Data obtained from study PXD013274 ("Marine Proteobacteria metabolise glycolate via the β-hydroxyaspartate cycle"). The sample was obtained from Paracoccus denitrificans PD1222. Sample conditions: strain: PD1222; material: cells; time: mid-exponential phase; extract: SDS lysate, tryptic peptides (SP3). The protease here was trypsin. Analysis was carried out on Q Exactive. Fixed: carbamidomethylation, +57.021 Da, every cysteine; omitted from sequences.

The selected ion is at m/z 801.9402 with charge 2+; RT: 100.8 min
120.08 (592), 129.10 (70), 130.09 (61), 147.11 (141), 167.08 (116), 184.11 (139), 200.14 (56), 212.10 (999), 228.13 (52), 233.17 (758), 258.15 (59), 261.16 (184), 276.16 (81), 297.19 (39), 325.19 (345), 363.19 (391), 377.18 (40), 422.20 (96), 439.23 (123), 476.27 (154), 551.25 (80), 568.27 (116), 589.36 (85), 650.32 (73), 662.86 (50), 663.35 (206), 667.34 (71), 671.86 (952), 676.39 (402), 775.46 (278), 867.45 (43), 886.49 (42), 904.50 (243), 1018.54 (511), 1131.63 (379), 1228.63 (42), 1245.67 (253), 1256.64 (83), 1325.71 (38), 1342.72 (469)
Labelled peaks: 120.08 (F immonium) | 129.10 (y1-H2O+) | 130.09 (y1-NH3+) | 147.11 (y1+) | 184.11 (int. PN-CO) | 200.14 (int. NL-CO) | 212.10 (int. PN) | 228.13 (int. NL) | 233.17 (a2+) | 258.15 (y2-H2O+) | 261.16 (b2+) | 276.16 (y2+) | 325.19 (int. LPN) | 363.19 (y3+) | 439.23 (int. PNLN) | 476.27 (y4+) | 568.27 (int. PNLNE) | 589.36 (y5+) | 662.86 (y12-H2O++) | 663.35 (y12-NH3++) | 667.34 (int. PNLNEV) | 671.86 (y12++) | 676.39 (y6+) | 775.46 (y7+) | 886.49 (y8-H2O+) | 904.50 (y8+) | 1018.54 (y9+) | 1131.63 (y10+) | 1228.63 (y11-NH3+) | 1245.67 (y11+) | 1342.72 (y12+)
Best hit: FLPNLNEVSLLSEK
P(correct): 99%
Molecular formula: C73H119N17O23
Mass error: -0.4 ppm
Matched intensity: 93%
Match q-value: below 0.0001
Source protein: Large ribosomal subunit protein bL28 (rpmB, A1B4S6)
Measured neutral mass: 1601.866 Da
Order taken from the database: F1-L2